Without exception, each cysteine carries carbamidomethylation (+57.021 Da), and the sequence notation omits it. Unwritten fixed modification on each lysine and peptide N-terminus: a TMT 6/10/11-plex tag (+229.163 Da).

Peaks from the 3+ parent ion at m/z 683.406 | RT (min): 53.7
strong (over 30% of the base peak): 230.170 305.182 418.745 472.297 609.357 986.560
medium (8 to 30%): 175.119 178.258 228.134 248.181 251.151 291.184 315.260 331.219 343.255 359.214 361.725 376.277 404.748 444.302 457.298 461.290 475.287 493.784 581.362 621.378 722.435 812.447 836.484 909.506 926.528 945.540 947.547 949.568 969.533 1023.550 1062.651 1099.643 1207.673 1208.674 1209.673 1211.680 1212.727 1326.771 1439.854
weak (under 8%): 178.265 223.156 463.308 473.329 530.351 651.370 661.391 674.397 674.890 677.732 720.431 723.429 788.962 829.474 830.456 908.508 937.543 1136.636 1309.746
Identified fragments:
- y1, 175.119
- y6, 986.560
- y6^2, 493.784
- y7, 1099.643
- y8, 1212.727
- y9, 1326.771
- y10, 1439.854
- y10^2, 720.431
- y11^2, 788.962
- b1, 359.214
- b2, 472.297
- b3, 609.357
- b3^2, 305.182
- b4, 722.435
- b4^2, 361.725
- b5, 836.484
- b5^2, 418.745
- b6, 949.568
- b6^2, 475.287
- b7, 1062.651
- b12^2, 937.543
- y6-NH3, 969.533
- y9-NH3, 1309.746
- a1, 331.219
- a2, 444.302
- a3, 581.362
- parent-NH3^3, 677.732
- int. LH-CO, 223.156
- int. IN, 228.134
- int. LH, 251.151
- int. PNKQD, 812.447
- whole tag, 230.170
Putative peptide: ELHINIIPNKQDR
P(correct): 0.50
Also possible: ELHINLIPNKQDR (prob. 0.50)
These differ only by I and L, which have the same mass.
Precursor neutral mass: 2047.196 Da

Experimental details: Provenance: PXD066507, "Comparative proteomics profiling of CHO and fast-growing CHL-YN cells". Material from Cricetulus griseus was analysed. Recorded for this sample: tmt channels: CHO-K1-IgG cells, CHL-YN-IgG cells, lung tissue (triplicates); fraction: 24. Peptides were produced with trypsin as the protease. MS/MS on Orbitrap Fusion Lumos, fragmentation by HCD.